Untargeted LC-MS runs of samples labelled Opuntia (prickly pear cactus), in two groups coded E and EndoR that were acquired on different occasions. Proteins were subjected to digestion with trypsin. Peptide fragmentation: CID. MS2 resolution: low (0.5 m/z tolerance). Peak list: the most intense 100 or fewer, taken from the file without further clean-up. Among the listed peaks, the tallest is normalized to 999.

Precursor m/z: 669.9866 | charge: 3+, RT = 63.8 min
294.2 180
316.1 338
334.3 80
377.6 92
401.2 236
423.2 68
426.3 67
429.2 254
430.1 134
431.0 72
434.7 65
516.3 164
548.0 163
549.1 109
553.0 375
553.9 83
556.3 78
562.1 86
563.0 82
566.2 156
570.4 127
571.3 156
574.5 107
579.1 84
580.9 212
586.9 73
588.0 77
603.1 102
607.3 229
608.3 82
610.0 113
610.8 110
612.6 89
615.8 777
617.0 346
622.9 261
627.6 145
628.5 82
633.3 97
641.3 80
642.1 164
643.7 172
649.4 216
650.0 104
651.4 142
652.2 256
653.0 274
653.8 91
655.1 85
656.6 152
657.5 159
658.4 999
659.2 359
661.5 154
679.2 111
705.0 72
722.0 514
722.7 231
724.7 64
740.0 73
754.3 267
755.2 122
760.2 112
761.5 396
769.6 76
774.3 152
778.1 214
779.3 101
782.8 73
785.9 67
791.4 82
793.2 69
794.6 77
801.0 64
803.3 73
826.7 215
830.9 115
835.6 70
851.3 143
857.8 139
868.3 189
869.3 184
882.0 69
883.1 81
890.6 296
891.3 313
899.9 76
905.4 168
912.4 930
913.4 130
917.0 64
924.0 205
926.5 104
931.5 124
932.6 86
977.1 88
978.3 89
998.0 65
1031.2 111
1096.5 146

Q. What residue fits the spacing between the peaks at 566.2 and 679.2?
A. A difference of 113.0 is observed; it matches leucine or isoleucine (L/I), residue mass 113.1.

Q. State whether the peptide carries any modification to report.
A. None to report.

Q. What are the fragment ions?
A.
294.2  y2
423.2  y3
754.3  y6
868.3  y7
434.7  y7++
1031.2  y8
615.8  y10++
722.0  y12++
803.3  y13++
566.2  b6
679.2  b7
627.6  b12++
793.2  b15++
857.8  b16++
931.5  b17++
755.2  y6 iso1

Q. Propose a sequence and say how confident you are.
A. GSGSNYIVAQYNSPFEFK - confident, 99%

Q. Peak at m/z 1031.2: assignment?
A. At m/z 1031.2: y8, corresponding to the last 8 residues (YNSPFEFK), charge 1+.

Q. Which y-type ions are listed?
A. y2, y3, y6, y7, y8, y10, y12 and y13.

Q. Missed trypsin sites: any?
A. No site was missed.